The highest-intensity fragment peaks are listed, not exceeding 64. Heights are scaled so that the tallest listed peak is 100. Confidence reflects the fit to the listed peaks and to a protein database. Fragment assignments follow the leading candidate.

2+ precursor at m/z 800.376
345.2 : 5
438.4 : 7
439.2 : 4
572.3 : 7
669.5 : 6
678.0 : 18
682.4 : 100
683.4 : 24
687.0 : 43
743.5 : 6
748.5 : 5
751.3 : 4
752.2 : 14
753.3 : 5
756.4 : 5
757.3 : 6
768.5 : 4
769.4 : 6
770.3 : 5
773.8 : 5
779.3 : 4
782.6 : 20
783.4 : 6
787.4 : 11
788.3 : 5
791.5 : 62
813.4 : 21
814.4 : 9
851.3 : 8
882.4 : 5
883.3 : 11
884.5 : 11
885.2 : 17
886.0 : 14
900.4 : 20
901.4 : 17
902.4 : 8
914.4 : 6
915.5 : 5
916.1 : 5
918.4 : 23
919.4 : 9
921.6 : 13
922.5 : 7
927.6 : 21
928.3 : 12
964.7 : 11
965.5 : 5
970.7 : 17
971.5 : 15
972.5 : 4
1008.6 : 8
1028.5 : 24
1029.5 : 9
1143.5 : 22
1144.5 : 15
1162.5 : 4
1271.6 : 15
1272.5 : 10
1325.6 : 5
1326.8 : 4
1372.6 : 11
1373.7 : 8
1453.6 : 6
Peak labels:
438.4 y(3)
682.4 y(5)
813.4 y(6)
914.4 y(7)
971.5 y(8)
1028.5 y(9)
1143.5 y(10)
1271.6 y(11)
1372.6 y(12)
687.0 y(12)++
743.5 y(13)++
572.3 b(5)
787.4 b(8)
918.4 b(9)
1162.5 b(11)
1325.6 b(12)
1453.6 b(13)
678.0 y(12)-H2O++
769.4 b(8)-H2O
900.4 b(9)-H2O
791.5 prec-H2O++
683.4 y(5) isotope
788.3 b(8) isotope
814.4 y(6) isotope
915.5 y(7) isotope
919.4 b(9) isotope
972.5 y(8) isotope
1029.5 y(9) isotope
1272.5 y(11) isotope
1326.8 b(12) isotope
1373.7 y(12) isotope
Assignment: NLTQDGGTMPFYQK
Confidence: 99%
Modified residues: none
Calculated mass: 1598.7399 Da
Cleavages seen: 12 of 13

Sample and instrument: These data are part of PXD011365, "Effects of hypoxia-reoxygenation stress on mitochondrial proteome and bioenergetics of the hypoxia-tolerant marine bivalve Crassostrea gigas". Organism of origin: Magallana gigas. Recorded for this sample: material: gill mitochondria; extract: phosphoprotein-enriched mitochondrial proteins. The protease here was trypsin. Fragmentation: CID. Fragment masses are of low resolution, good to about 0.5 m/z.